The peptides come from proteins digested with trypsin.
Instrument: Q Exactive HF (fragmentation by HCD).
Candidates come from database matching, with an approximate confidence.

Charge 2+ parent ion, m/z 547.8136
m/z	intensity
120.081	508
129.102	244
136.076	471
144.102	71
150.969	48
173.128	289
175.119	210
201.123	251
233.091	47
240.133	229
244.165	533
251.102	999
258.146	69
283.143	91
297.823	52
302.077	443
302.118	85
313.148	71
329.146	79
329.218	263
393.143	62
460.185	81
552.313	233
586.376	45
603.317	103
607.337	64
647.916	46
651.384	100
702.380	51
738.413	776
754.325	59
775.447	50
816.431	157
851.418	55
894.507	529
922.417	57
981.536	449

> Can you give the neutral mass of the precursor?
First m/z − 1.00728, then × 2: 1093.613 Da.

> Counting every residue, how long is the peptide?
The peptide is 10 residues long.

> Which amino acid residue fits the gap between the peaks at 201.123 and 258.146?
Here the gap is 57.023, a match for glycine (G) with its residue mass of 57.021.

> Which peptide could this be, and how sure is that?
ISGVSVYTLR
Reliability: 99%

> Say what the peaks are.
175.119 -> y1 | 552.313 -> y4 | 651.384 -> y5 | 738.413 -> y6 | 894.507 -> y8 | 981.536 -> y9 | 201.123 -> b2 | 258.146 -> b3 | 240.133 -> b3-H2O | 173.128 -> a2 | 136.076 -> imm. Y

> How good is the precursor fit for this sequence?
The calculated value is m/z 547.8139, and the resulting error is -0.5 ppm.

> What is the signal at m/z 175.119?
The ion y1 gives the peak at m/z 175.119; it corresponds to the last residue (R), charge 1+.

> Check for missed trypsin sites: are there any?
Zero.